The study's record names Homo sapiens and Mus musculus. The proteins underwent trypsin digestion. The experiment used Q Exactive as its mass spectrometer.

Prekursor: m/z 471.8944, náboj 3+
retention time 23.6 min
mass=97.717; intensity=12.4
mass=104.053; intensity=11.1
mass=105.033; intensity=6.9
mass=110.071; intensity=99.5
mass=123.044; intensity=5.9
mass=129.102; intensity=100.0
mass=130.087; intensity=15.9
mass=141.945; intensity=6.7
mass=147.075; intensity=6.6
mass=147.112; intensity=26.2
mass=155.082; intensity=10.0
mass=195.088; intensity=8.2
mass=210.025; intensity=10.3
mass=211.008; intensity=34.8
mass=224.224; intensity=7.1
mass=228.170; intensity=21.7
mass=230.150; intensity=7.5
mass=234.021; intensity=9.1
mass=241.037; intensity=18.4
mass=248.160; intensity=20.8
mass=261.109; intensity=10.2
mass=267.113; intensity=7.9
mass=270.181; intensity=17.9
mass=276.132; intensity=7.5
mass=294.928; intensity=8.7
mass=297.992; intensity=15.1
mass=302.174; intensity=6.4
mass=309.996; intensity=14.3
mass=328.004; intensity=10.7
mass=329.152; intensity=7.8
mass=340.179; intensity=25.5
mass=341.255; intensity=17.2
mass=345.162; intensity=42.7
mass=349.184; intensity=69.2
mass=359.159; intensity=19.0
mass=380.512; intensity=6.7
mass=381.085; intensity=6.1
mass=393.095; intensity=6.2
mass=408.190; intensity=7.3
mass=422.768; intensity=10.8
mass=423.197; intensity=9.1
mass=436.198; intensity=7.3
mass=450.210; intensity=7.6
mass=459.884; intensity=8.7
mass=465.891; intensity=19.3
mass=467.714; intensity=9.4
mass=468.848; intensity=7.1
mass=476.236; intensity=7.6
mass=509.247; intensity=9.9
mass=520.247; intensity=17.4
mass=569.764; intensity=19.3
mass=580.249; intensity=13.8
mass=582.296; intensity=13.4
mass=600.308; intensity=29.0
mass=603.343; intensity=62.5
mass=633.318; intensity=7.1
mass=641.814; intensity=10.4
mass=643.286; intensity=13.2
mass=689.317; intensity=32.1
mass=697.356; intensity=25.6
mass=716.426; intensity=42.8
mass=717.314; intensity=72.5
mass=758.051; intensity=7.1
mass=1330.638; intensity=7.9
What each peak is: Imm-M (104.053), Imm-H (110.071), y1-H2O (129.102), y1-NH3 (130.087), y1 (147.112), int(PG) (155.082), y2-H2O (230.150), y2 (248.160), a2 (267.113), y7-H2O++ (340.179), y7++ (349.184), b5++ (359.159), b7++ (436.198), int(PGGTH) (450.210), precursor-H2O+++ (465.891), b4 (580.249), y6-H2O (582.296), y6 (600.308), y11++ (641.814), a5 (689.317), y7 (697.356), b5 (717.314)
Proposed peptide: MYREHPGGTHTK
Match confidence: 0.99
Elemental formula: C60H92N20O18S | Precursor mass error: -0.4 ppm | Matched intensity: 53% | Bonds covered: 7 of 11 | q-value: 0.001 | From protein: Corepressor interacting with RBPJ 1 (CIR1, Q86X95) | Residues: 434-445 | Organism: Homo sapiens | Neutral mass: 1412.661 Da | Order not fixed by the main ion series: Y2-E4, G8-H10